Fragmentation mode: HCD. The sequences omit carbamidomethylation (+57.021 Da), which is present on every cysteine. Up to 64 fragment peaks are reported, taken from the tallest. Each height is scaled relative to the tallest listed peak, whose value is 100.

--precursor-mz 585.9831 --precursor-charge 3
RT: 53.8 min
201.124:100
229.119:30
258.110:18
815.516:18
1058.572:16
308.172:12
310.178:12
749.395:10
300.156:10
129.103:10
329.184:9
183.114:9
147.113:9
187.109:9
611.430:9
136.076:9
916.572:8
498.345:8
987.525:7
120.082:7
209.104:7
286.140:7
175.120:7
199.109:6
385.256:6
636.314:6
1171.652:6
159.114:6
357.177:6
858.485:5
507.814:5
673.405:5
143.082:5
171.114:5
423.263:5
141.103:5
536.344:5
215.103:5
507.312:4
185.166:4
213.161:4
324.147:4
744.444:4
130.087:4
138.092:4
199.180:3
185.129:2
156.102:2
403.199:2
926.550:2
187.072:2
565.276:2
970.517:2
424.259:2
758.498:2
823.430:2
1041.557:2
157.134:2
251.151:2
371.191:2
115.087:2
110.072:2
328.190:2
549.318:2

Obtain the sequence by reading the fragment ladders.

Precursor neutral mass is 1754.927 Da (m/z 585.9831, charge state 3+).

In the y series, reading runs from the C-terminus and begins at water plus a proton (19.018):
y1 147.113: +128.095 = K
y2 310.178: +163.065 = Y
y3 423.263: +113.085 = L/I
y4 536.344: +113.081 = L/I
y5 673.405: +137.061 = H
y6 744.444: +71.039 = A
y7 858.485: +114.041 = N
y8 987.525: +129.040 = E
y9 1058.572: +71.047 = A
y10 1171.652: +113.080 = L/I
Subtracting the last y ion from MH+: 584.28 = a gap, left open

Beginning at a proton (1.007), read the b ions from the N-terminus:
b2 229.119: +228.112 = tentatively D + L/I, or E + V, or M + P, order unknown
b3 300.156: +71.037 = A
b4 371.191: +71.035 = A

Across the two ladders, b 371.191 to the complement of y 1171.652: 214.10 = tentatively D + V, order unknown

Reading, N- to C-terminus: (228.112 Da)AA(214.10 Da)LAENAHLLYK (unresolved stretches are given as masses). Mass does not tell L from I, so L stands for either.

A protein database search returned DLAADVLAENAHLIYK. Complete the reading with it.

228.112: DL, 228.111 by calculation
214.10: DV, 214.095 by calculation
Total: 1754.920 Da calculated, 1754.927 Da from the precursor.

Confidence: near certain
Ion assignments: 201.124 -> a2, 229.119 -> b2, 258.110 -> int AAD, 1058.572 -> y9, 310.178 -> y2, 300.156 -> b3, 129.103 -> y1-H2O, 147.113 -> y1, 187.109 -> int DV-CO, 136.076 -> Imm-Y, 987.525 -> y8, 209.104 -> int AH, 286.140 -> int ADV, 1171.652 -> y10, 357.177 -> int AADV, 858.485 -> y7, 673.405 -> y5, 143.082 -> int AA, 423.263 -> y3, 536.344 -> y4, 215.103 -> int DV, 185.166 -> int VL-CO, 213.161 -> int VL, 744.444 -> y6, 130.087 -> y1-NH3, 185.129 -> int LA, 187.072 -> int AD, 157.134 -> int LA-CO, 251.151 -> int HL, 371.191 -> b4, 115.087 -> int AA-CO, 110.072 -> Imm-H, 328.190 -> int DVL